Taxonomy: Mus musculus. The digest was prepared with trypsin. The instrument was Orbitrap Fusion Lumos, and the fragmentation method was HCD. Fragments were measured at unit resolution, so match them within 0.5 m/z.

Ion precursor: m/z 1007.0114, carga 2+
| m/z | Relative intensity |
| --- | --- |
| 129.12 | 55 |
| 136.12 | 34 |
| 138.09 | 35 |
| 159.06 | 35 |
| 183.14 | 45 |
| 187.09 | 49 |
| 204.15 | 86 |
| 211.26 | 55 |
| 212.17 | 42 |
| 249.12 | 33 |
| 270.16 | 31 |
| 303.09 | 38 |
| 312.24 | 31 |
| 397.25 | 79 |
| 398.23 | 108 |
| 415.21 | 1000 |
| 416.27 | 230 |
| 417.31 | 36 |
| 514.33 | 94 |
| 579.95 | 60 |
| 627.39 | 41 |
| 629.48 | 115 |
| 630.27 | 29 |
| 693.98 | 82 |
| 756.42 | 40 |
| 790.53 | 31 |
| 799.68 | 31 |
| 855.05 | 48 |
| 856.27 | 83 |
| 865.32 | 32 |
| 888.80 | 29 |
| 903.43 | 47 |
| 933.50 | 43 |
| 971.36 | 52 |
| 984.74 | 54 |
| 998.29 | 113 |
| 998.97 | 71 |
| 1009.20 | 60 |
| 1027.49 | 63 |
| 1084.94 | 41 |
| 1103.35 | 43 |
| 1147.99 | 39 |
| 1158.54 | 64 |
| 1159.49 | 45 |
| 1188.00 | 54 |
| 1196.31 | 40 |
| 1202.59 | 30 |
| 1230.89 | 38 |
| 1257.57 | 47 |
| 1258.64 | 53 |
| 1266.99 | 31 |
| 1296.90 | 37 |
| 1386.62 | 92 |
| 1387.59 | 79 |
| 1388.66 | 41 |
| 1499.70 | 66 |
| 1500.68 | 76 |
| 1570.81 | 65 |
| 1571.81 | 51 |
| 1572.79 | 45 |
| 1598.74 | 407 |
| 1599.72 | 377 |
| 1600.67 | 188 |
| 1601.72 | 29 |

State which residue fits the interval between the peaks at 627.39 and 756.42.
Gap 129.03: glutamate (E), residue mass 129.04.

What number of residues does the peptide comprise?
Residues: 17.

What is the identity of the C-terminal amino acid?
K, lysine.

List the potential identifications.
(ac)-MEIPRQTEMVELVPNGK (very strong)

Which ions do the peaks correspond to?
204.15 [y2], 415.21 [y4], 514.33 [y5], 627.39 [y6], 756.42 [y7], 1500.68 [y13], 856.27 [y15²⁺], 303.09 [b2], 1027.49 [b8], 1158.54 [b9], 1257.57 [b10], 629.48 [b10²⁺], 1386.62 [b11], 693.98 [b11²⁺], 1499.70 [b12], 1598.74 [b13], 129.12 [y1-H2O], 187.09 [y2-NH3], 397.25 [y4-H2O], 1570.81 [a13], 398.23 [y4-NH3 or b3-H2O], 998.29 [precursor-H2O²⁺], 1159.49 [b9 13C], 1387.59 [b11 13C], 1599.72 [b13 13C]

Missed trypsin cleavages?
The missed-cleavage count is 1, with no cut after R5.